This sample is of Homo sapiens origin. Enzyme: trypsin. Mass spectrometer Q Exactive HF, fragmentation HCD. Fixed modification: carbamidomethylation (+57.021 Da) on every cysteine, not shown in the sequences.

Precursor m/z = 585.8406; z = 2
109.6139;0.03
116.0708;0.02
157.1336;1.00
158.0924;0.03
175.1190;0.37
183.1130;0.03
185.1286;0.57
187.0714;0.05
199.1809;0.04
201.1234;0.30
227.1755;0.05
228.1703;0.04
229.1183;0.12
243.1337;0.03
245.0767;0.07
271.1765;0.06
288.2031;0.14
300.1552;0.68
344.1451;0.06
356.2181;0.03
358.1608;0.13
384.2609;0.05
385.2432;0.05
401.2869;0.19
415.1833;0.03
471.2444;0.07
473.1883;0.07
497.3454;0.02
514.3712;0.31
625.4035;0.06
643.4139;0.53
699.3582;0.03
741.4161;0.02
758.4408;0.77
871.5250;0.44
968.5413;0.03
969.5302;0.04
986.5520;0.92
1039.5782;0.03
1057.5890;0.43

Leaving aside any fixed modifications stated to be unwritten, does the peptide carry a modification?
No, nothing to report.

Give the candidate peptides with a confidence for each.
LADLDELLIR
Assignment confidence: high, 99%

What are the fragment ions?
- y1, 175.1190
- y2, 288.2031
- y3, 401.2869
- y4, 514.3712
- y5, 643.4139
- y6, 758.4408
- y7, 871.5250
- y8, 986.5520
- y9, 1057.5890
- b2, 185.1286
- b3, 300.1552
- y1-17, 158.0924
- y2-17, 271.1765
- y3-17, 384.2609
- y4-17, 497.3454
- y5-18, 625.4035
- y6-17, 741.4161
- y8-18, 968.5413
- y8-17, 969.5302
- y9-18, 1039.5782
- a2, 157.1336
- int(AD), 187.0714
- int(LL-28), 199.1809
- int(DL-28), 201.1234
- int(LL), 227.1755
- int(DL), 229.1183
- int(EL), 243.1337
- int(DE), 245.0767
- int(DLD), 344.1451
- int(ELL), 356.2181
- int(LDE), 358.1608
- int(ADLD), 415.1833
- int(LDEL), 471.2444
- int(DLDE), 473.1883

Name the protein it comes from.
Basement membrane-specific heparan sulfate proteoglycan core protein (HSPG2, P98160), residues 1485 to 1494.

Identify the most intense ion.
Peak at m/z 157.1336, assigned a2: the first 2 residues (LA), charge 1+, minus CO.